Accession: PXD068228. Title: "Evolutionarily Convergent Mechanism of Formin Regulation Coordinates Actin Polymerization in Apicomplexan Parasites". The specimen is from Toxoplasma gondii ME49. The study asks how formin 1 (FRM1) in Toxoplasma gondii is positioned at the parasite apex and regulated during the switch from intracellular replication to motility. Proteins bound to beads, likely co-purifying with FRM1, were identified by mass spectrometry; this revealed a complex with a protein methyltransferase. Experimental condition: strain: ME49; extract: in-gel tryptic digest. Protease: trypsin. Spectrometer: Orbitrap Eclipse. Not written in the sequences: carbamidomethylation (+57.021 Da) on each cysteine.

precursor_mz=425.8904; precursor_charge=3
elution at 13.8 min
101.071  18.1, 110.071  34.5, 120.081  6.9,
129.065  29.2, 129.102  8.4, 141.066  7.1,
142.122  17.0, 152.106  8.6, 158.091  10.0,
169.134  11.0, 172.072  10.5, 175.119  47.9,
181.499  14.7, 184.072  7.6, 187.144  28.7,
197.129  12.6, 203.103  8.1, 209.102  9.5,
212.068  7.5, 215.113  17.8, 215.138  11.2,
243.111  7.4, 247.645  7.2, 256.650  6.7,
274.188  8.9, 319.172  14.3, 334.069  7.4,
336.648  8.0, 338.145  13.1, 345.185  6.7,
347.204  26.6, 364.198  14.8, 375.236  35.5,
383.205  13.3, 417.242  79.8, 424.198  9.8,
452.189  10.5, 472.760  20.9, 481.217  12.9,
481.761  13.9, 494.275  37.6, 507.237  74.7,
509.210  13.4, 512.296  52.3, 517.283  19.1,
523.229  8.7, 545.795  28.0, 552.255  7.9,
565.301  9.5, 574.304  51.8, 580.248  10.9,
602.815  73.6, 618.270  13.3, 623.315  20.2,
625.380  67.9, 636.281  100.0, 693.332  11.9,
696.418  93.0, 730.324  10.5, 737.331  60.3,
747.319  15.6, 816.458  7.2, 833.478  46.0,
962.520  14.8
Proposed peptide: AGGGAEHALHTVR (almost certain)
Formula: C53H86N20O17 | Monoisotopic mass: 1274.6480 Da | Error: +1.1 ppm | Cleavages seen: 12 of 12
Fragment matches: 101.071 = a2; 110.071 = Imm-H; 129.065 = b2; 158.091 = a3; 172.072 = int. GGG; 175.119 = y1; 209.102 = int. HA; 215.113 = a4; 243.111 = b4; 247.645 = y4-H2O^2; 256.650 = y4^2; 274.188 = y2; 338.145 = int. AEH; 364.198 = y10^3; 375.236 = y3; 383.205 = y11^3; 417.242 = y7^2; 472.760 = y8-H2O^2; 481.761 = y8^2; 512.296 = y4; 517.283 = y9^2; 545.795 = y10^2; 552.255 = a7; 565.301 = y11-H2O^2; 574.304 = y11^2; 580.248 = b7; 602.815 = y12^2; 625.380 = y5; 696.418 = y6; 833.478 = y7; 962.520 = y8